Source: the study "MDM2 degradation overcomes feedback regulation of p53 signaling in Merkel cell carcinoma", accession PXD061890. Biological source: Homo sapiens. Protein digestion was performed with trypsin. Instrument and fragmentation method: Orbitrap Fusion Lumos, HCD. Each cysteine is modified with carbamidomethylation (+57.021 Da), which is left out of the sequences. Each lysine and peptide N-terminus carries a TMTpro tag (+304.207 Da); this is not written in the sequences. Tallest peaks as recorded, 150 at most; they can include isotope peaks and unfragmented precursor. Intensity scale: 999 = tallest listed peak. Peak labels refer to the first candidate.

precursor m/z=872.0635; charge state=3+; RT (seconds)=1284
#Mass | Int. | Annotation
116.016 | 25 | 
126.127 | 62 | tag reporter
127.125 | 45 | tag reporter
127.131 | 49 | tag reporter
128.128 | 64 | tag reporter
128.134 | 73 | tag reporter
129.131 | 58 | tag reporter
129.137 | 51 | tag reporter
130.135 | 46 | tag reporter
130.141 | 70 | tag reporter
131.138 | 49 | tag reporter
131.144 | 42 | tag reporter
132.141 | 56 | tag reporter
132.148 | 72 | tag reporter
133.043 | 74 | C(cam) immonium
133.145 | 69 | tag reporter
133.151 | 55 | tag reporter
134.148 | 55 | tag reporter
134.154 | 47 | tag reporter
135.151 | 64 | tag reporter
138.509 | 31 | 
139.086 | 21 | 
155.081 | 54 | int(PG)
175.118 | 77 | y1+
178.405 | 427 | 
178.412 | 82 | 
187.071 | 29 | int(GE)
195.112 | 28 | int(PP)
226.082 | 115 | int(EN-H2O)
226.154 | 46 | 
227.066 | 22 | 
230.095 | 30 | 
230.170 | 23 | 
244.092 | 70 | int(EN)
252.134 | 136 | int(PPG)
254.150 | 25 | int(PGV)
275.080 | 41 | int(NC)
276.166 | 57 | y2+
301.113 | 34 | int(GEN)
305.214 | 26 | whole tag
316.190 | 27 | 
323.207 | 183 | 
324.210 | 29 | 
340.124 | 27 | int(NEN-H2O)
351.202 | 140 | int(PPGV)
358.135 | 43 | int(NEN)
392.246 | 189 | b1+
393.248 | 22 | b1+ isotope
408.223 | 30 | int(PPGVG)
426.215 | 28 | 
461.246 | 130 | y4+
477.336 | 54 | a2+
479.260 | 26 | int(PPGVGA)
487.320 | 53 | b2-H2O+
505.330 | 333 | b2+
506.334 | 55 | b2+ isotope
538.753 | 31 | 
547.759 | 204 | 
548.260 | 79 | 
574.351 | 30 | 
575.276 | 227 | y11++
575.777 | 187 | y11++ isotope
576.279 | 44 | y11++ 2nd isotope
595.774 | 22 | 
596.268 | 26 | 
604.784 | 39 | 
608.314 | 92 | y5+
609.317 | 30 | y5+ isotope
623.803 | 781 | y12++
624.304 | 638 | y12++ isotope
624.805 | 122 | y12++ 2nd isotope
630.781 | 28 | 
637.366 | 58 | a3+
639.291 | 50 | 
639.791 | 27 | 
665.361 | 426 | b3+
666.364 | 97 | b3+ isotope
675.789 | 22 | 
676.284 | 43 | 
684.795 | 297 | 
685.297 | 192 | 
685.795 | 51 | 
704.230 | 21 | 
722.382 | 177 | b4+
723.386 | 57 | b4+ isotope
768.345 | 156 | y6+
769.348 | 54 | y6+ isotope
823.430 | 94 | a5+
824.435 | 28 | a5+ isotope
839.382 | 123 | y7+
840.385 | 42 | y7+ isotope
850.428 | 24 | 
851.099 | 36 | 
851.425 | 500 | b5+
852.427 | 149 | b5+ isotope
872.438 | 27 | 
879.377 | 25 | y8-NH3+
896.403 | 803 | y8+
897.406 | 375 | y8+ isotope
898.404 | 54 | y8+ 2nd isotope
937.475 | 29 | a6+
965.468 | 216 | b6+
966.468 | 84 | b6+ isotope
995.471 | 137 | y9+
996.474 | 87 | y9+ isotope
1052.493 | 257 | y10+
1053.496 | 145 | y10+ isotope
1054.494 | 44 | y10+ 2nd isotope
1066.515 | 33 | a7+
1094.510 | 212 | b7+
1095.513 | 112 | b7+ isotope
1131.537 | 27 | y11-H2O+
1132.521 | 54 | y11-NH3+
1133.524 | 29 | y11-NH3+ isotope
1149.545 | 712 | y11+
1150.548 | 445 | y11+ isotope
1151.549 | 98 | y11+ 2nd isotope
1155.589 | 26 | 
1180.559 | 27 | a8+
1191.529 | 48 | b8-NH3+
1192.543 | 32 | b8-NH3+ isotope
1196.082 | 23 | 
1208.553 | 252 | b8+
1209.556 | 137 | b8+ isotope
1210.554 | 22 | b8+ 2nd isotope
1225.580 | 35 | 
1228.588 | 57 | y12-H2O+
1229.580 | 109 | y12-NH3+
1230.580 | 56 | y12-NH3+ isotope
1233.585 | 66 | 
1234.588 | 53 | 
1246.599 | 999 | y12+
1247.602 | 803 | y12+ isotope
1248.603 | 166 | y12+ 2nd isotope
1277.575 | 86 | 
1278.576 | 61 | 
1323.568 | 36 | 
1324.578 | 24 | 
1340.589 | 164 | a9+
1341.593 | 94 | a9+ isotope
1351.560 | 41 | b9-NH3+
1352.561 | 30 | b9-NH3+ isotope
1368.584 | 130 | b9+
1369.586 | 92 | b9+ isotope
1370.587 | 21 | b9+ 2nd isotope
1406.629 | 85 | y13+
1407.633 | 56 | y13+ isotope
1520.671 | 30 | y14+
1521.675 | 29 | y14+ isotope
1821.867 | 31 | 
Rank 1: SICGENENCPPGVGACFGQTR
Certainty: high
PTMs: only the fixed ones | Explained intensity: 84% | Protein's organism: Homo sapiens | Cleavage: one end was not made by the enzyme | Residues the ladder does not order: G18-Q19